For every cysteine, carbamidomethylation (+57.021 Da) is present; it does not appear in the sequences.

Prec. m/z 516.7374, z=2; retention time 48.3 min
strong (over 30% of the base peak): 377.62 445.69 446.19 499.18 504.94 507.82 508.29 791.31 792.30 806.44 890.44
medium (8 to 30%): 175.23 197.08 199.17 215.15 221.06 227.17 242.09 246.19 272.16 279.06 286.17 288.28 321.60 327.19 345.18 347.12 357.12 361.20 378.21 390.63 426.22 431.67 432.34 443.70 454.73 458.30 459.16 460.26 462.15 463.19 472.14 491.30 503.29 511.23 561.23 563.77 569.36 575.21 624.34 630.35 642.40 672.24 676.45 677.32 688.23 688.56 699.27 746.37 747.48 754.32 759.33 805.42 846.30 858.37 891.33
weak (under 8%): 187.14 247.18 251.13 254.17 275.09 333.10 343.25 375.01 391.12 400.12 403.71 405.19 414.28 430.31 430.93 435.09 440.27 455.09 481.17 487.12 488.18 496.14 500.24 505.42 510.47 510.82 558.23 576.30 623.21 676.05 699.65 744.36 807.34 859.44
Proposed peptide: AAVDDEAWR
Certainty: very strong, 99%
Mods: none
Molecular formula: C44H65N13O16
Mass error: -6.8 ppm
Share of listed intensity explained: 36%
Bonds covered: 8 of 8
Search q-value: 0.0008
From protein: MICOS complex subunit MIC60 (AB1Y20_015682, A0AB34JXG7)
Organism: Prymnesium parvum
Order not shown by the fragments: none
Fragment matches: y1 175.23, y2 361.20, y3 432.34, y4 561.23, y6 791.31, y7 890.44, y7 2+ 445.69, y8 2+ 481.17, b3 242.09, b4 357.12, b5 472.14, b7 672.24, b8 858.37, y2-H2O 343.25, y3-H2O 414.28, precursor-H2O 2+ 507.82, y6 iso1 792.30, b8 iso1 859.44, y7 iso1 891.33

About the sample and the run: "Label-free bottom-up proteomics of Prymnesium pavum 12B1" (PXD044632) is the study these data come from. The sample comes from Prymnesium parvum. Experimental condition: strain: 12B1; material: lyophilized cell pellet; extract: tryptic peptides (urea/SDS lysate). Protease: trypsin. Setup: Orbitrap Fusion, CID. Fragment m/z values are accurate only to about 0.5.